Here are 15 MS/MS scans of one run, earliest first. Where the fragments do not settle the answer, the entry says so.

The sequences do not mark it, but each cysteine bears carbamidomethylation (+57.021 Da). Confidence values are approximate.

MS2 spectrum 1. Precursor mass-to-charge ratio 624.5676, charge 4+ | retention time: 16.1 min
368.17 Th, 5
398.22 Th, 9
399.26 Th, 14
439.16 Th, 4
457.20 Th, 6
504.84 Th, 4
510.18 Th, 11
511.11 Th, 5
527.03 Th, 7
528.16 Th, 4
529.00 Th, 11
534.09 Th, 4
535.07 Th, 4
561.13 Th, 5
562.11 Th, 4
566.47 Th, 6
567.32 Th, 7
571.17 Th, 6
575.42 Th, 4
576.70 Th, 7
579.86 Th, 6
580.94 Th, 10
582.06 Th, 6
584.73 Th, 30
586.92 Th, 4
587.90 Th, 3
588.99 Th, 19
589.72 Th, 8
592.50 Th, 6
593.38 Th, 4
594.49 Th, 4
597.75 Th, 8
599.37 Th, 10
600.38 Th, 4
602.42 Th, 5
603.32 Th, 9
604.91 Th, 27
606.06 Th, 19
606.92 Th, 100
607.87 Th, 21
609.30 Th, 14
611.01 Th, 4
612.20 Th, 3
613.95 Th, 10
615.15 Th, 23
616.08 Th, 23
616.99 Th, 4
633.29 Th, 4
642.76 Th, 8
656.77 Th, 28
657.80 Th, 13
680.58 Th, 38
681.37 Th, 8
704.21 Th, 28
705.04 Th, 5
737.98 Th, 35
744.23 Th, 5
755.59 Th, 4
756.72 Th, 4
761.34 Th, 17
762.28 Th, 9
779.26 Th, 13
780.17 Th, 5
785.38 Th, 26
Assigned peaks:
457.20,b6
599.37,b8
600.38,b8 13C
609.30,y5
680.58,y20^3+
737.98,y22^3+ or b18-H2O^2+
785.38,y24^3+
Best match: AAAATAAAGGATVSRPPAEHQPHEAR
Probability: 85%
Taxon: Chlamydomonas reinhardtii | Stretches of unproven order: A3-A6, G9-Q21, P22-R26

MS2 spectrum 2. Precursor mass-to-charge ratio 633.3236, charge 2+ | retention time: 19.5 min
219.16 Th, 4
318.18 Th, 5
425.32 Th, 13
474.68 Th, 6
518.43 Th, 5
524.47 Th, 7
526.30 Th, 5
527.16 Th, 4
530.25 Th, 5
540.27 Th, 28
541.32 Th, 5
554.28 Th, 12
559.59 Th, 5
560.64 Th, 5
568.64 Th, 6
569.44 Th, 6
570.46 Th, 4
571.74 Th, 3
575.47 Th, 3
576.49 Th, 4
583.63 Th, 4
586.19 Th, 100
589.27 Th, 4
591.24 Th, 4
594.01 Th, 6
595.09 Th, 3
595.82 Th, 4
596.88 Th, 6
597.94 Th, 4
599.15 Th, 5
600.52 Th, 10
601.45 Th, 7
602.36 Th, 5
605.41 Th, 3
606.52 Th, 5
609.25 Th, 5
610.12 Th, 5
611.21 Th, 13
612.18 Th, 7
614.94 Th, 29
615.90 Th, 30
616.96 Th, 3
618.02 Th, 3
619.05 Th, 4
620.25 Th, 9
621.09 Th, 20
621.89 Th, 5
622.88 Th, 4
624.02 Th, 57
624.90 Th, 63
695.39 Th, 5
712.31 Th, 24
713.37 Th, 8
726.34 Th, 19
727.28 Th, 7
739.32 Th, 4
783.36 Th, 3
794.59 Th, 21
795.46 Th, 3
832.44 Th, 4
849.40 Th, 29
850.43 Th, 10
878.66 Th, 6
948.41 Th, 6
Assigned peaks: -
Best match: none found

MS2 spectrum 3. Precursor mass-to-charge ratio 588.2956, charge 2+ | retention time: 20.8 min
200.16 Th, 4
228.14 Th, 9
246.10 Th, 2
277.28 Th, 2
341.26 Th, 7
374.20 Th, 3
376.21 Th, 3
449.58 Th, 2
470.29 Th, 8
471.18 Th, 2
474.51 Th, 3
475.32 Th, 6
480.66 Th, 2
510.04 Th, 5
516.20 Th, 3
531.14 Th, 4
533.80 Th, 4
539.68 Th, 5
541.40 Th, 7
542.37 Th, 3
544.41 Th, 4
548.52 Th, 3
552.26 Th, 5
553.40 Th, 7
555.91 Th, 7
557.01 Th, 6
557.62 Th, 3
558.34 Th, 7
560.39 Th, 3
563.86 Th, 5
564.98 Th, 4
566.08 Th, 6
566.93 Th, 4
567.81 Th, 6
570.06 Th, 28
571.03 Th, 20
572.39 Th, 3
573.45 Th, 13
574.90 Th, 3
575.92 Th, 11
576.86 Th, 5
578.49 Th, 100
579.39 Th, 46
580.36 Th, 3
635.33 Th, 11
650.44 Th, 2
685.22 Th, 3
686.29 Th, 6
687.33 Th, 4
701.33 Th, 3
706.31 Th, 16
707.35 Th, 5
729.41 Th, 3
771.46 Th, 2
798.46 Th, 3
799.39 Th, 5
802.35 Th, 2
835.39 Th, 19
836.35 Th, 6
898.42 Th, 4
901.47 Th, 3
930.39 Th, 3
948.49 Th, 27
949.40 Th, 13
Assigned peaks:
228.14,y2-H2O
246.10,y2
376.21,b3
516.20,y5
573.45,y6
930.39,b10
Best match: M[+15.9949]EVLGGGQAAAR
Probability: 45%

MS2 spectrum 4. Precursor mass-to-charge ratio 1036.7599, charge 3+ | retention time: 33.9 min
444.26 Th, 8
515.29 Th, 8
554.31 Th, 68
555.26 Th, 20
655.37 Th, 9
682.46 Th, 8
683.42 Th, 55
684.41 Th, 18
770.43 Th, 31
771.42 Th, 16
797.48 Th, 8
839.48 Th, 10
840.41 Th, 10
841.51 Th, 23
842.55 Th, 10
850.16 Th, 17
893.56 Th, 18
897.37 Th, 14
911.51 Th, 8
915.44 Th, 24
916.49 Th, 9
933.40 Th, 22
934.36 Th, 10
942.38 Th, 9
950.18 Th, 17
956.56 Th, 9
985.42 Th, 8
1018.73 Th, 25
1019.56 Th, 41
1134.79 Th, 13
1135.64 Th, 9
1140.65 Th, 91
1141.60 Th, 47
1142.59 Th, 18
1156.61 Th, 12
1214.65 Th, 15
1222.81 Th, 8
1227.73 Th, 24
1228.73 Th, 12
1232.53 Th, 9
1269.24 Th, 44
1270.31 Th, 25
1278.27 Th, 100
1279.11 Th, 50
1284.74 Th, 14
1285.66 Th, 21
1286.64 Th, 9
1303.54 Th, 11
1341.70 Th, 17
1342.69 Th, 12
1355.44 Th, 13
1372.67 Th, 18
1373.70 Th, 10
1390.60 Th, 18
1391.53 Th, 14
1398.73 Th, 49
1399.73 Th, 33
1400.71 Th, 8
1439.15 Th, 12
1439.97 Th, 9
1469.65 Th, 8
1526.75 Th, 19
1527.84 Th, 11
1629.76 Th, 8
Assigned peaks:
554.31,y6
555.26,y6 13C
655.37,b7
682.46,y7
770.43,b8
771.42,b8 13C
797.48,y8
942.38,b10
1156.61,b22^2+
1227.73,y23^2+
1269.24,b24-H2O^2+
1278.27,b24^2+
1355.44,b26^2+
1439.15,b28^2+ or y28-H2O^2+
Best match: RGGATLVDDGDDDTDGDYDDDQDQPGPAGR
Probability: 90%
Taxon: Chlamydomonas reinhardtii | Stretches of unproven order: R1-V7, D9-G10, D11-Q22, P25-G26, P27-R30

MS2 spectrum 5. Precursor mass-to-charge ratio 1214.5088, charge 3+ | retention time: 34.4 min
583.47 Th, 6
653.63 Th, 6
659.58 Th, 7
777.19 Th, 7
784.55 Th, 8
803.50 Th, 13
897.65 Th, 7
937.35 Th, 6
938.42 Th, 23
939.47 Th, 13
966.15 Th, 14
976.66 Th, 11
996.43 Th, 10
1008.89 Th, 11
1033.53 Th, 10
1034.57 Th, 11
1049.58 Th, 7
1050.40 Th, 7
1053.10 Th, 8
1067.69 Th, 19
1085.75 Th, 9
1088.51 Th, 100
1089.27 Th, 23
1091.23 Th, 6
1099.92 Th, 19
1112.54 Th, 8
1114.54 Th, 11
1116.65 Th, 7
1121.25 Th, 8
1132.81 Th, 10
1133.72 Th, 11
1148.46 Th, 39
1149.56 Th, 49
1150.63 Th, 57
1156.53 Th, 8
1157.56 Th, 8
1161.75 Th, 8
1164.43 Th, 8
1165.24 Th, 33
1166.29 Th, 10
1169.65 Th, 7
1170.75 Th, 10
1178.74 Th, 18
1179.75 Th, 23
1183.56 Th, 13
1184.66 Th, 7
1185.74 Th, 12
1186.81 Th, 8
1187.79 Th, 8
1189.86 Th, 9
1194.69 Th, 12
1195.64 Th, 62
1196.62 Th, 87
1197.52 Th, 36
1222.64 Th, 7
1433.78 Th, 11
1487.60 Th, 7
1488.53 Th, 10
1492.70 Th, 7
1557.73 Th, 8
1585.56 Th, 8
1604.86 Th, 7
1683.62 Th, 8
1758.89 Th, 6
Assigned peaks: -
Best match: unknown

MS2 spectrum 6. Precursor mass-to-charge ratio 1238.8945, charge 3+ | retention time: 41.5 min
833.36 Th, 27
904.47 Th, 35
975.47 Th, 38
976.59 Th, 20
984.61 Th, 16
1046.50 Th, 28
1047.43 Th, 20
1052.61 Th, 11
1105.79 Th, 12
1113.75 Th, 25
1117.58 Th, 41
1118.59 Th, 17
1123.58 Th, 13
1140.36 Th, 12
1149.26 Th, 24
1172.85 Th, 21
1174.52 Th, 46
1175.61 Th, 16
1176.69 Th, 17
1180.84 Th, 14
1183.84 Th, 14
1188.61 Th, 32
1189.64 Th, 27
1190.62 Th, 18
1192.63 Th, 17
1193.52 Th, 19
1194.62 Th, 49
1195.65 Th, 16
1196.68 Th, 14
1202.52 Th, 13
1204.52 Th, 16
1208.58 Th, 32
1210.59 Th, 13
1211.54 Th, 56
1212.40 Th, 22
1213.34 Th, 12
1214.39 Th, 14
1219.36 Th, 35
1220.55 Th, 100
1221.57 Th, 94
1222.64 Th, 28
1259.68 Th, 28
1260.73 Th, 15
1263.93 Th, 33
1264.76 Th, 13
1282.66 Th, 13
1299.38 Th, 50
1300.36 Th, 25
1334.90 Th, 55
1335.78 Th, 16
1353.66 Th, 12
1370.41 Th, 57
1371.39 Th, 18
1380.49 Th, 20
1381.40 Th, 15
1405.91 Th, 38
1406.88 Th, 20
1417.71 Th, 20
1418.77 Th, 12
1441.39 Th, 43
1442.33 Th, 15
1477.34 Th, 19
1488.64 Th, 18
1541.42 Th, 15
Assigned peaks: -
Best match: no peptide assigned

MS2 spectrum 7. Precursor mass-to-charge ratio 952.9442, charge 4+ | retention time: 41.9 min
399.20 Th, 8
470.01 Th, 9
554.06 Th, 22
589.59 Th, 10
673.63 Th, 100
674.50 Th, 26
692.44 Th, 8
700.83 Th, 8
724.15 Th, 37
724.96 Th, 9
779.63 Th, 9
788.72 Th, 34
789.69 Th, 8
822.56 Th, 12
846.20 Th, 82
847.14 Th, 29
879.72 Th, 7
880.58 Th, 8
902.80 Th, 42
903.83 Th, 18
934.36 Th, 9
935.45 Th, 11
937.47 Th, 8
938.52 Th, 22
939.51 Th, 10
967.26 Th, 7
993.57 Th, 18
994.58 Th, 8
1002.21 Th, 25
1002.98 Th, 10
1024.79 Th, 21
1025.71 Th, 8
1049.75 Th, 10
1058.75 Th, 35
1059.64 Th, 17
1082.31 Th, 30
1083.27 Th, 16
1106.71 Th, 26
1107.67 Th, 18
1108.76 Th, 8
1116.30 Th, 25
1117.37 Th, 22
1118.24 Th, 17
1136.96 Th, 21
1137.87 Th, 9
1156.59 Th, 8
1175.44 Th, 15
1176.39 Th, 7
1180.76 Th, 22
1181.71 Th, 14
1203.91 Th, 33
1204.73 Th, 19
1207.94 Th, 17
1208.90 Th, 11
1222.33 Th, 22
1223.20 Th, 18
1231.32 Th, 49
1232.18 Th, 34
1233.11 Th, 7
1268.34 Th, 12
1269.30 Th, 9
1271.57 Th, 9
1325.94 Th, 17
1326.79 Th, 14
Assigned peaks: -
Best match: unknown

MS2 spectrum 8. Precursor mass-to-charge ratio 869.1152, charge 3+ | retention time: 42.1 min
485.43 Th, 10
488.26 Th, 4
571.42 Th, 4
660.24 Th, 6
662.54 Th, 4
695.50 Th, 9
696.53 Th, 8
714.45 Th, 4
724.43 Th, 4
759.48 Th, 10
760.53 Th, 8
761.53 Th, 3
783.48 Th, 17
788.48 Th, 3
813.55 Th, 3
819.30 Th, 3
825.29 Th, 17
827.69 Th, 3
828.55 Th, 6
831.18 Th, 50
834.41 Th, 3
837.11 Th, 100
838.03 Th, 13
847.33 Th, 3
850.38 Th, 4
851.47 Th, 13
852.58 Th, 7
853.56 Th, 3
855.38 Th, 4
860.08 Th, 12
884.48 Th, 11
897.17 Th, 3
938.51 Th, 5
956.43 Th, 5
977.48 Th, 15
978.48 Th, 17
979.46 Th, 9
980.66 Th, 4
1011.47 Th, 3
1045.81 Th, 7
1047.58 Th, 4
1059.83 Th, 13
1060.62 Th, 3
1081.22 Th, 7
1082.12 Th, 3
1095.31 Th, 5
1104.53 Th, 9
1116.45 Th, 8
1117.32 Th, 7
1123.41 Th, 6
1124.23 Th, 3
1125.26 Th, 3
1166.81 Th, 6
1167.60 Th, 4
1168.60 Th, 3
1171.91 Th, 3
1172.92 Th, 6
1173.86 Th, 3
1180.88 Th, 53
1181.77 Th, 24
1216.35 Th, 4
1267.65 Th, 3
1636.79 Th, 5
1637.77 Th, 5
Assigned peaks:
485.43,y8^2+
488.26,y4
662.54,y12^2+
714.45,y6
813.55,y7
831.18,y22^3+
897.17,b16^2+
1059.83,b19^2+
1125.26,y20^2+
1180.88,b21^2+
1216.35,b22^2+
1636.79,b15
1637.77,b15 13C
Best match: DQLAAEQEQLRPAADRVPELEAR
Probability: 95%
Taxon: Chlamydomonas reinhardtii | Stretches of unproven order: Q2-L3, A4-R11, P12-D15, P18-E19, L20-E21

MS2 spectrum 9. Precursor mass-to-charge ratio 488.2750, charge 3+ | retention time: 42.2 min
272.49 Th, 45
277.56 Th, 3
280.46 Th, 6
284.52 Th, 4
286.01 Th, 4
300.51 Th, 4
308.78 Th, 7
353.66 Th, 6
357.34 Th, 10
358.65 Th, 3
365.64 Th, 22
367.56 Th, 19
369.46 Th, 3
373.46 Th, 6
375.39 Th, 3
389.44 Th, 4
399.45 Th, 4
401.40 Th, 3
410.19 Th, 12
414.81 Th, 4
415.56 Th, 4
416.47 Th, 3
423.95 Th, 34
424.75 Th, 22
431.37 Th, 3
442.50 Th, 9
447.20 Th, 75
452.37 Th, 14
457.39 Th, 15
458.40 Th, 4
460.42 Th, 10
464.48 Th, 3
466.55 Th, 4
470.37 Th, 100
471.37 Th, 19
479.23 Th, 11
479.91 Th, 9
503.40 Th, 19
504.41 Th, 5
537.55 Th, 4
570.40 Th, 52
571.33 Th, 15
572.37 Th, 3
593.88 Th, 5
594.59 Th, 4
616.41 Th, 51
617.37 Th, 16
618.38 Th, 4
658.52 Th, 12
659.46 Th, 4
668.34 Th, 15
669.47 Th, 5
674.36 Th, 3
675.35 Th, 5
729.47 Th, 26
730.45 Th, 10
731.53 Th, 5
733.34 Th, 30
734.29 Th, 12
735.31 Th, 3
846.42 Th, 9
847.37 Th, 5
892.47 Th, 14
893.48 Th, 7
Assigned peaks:
365.64,y6^2+
367.56,b6^2+
423.95,b7^2+
447.20,y7^2+
457.39,b4
458.40,b4 13C
503.40,y4 or y8^2+
537.55,b9^2+
570.40,b5
571.33,b5 13C
593.88,b10^2+
616.41,y5
617.37,y5 13C
658.52,b11^2+
729.47,y6
730.45,y6 13C
733.34,b6
734.29,b6 13C
846.42,b7
847.37,b7 13C
892.47,y7
893.48,y7 13C
Best match: RQDGIYIINLEK selected as M+1
Probability: 90%
Stretches of unproven order: R1-G4, I8-N9

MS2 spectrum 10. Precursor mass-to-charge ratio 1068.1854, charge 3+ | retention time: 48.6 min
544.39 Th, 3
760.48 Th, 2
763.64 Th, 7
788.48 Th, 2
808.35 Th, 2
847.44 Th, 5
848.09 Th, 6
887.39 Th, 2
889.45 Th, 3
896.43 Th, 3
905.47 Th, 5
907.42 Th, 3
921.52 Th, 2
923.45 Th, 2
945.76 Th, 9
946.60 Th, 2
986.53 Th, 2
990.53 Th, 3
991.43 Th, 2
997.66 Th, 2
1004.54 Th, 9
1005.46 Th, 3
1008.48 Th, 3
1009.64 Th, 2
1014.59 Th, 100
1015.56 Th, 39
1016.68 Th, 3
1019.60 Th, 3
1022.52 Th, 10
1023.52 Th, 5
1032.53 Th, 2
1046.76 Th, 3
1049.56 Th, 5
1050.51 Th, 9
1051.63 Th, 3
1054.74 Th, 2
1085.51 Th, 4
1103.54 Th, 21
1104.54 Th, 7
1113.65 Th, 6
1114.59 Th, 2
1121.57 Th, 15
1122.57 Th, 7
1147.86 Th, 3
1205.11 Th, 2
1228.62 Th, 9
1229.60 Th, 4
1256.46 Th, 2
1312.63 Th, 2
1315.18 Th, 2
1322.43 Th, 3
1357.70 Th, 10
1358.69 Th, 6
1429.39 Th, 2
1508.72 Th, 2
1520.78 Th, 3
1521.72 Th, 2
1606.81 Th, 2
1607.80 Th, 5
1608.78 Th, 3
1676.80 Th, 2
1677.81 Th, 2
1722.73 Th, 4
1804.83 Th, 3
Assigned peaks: -
Best match: no confident match

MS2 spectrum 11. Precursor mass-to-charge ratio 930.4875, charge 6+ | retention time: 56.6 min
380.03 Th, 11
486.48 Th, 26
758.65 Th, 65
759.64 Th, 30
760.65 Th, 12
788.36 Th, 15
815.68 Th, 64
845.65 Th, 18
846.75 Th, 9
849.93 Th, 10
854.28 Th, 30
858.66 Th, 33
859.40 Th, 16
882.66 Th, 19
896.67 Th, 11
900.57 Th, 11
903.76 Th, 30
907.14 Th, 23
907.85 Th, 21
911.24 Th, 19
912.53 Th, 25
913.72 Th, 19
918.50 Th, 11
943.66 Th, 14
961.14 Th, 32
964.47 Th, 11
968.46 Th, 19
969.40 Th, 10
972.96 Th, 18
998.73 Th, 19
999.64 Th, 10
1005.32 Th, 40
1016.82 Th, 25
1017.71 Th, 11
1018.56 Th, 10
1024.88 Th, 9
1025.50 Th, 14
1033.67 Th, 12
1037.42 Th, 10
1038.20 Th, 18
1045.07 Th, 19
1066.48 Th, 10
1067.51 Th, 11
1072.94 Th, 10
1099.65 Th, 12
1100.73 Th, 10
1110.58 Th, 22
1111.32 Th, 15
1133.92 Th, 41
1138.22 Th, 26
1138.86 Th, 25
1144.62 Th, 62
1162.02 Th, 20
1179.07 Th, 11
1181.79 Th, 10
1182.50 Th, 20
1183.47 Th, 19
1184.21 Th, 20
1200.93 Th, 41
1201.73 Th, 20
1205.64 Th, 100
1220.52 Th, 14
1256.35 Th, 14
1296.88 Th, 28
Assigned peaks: -
Best match: unassigned

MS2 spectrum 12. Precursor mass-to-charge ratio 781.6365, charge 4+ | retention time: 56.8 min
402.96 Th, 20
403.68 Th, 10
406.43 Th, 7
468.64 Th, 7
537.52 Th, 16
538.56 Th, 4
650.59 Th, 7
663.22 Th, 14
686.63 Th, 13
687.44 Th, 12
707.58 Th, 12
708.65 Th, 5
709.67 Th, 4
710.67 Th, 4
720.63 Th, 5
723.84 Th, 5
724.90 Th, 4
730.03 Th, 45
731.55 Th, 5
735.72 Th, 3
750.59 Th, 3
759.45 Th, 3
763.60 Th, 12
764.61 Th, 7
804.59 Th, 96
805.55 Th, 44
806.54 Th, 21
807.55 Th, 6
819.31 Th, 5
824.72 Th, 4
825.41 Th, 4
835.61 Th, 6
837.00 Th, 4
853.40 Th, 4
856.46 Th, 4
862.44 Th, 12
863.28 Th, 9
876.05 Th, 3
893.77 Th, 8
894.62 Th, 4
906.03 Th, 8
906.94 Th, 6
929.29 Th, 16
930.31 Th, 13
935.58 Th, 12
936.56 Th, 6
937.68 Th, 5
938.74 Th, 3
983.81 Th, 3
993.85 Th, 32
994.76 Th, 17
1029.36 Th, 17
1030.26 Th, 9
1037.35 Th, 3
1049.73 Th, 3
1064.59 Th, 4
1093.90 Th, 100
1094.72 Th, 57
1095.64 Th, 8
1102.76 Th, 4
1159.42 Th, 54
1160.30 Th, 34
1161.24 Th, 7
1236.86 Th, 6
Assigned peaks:
402.96,y3
537.52,y13^3+
730.03,y18^3+
862.44,y14^2+
893.77,b17-H2O^2+
935.58,y15^2+
993.85,y16^2+
1159.42,y9
1160.30,y9 13C
Best match: GEVHAVLTEDSDM[+15.9949]LAYGCPRVLYKLDR
Probability: 80%

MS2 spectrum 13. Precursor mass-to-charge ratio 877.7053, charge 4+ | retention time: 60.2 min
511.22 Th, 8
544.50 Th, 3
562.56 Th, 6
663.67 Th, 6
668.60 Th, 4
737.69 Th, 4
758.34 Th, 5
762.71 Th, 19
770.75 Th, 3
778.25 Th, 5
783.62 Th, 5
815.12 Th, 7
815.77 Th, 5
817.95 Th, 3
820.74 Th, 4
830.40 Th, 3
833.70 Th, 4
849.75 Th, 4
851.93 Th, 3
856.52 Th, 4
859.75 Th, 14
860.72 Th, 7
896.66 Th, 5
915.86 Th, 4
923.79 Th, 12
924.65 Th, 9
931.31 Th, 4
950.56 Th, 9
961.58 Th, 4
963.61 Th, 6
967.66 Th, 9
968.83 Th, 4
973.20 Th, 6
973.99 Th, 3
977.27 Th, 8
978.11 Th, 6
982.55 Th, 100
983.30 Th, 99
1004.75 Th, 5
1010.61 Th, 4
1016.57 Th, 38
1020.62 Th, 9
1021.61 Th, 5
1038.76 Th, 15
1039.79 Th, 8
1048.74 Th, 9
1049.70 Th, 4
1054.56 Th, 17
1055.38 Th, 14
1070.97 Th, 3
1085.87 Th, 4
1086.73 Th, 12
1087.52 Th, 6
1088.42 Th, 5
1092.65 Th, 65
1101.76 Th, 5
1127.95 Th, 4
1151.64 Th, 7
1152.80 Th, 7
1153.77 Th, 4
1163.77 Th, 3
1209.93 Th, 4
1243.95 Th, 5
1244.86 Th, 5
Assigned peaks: -
Best match: no peptide assigned

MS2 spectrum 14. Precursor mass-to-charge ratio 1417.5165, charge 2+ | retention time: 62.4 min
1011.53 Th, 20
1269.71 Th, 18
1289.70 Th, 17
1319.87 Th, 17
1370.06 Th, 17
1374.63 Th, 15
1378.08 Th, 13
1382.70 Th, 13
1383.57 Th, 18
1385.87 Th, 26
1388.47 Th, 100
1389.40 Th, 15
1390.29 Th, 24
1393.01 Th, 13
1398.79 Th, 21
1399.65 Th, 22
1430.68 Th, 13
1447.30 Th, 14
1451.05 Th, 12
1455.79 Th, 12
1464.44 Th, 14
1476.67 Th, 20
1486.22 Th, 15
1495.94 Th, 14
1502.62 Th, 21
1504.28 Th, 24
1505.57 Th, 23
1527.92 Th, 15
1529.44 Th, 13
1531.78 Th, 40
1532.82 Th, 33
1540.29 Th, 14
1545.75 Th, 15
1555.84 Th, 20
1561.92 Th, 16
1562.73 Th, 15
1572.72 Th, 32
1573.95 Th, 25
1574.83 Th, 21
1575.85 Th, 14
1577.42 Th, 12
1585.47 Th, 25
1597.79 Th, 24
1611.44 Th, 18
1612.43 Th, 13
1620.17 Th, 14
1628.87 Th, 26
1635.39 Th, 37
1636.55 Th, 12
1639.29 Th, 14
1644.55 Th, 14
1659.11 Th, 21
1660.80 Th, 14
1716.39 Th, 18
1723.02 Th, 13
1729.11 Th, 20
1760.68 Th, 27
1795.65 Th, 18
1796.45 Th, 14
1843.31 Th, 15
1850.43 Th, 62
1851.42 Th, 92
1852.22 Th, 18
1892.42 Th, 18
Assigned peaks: -
Best match: unknown

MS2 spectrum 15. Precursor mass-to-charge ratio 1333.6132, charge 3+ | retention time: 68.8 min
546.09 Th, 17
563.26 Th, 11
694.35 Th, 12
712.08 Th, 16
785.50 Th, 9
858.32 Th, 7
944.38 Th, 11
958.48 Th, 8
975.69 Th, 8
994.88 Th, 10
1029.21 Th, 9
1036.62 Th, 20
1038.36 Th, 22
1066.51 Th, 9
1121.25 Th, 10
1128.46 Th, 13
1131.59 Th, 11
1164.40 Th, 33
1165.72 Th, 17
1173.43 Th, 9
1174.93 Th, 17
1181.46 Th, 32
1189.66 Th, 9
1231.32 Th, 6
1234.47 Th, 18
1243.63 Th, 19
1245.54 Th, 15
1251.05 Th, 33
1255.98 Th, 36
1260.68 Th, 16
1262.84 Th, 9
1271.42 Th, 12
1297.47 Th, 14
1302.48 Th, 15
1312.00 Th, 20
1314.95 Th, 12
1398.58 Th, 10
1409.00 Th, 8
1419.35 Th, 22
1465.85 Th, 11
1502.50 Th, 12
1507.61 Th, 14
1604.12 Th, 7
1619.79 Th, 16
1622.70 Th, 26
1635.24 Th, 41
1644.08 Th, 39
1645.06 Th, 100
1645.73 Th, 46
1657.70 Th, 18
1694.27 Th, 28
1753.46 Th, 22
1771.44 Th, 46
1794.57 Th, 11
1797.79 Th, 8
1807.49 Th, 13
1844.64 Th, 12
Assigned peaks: -
Best match: unidentified

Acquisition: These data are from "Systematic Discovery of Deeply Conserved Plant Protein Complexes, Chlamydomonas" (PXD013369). The sample material stems from Chlamydomonas reinhardtii. Co-fractionation mass spectrometry (CF-MS) of Chlamydomonas reinhardtii native protein extracts, used to find conserved plant protein complexes. Whole-organism extract of strain UTEX 90 was separated by size exclusion and by ion exchange chromatography. An attempted nuclear extract of the cell-wall-less strain UTEX 2337 was separated by size exclusion. Each fraction was analysed by LC-MS/MS. The sample: run type: fraction series; material: whole cells; fraction: 50. Digest: trypsin. Ion dissociation was performed by CID. Fragment masses are of low resolution, good to about 0.5 m/z.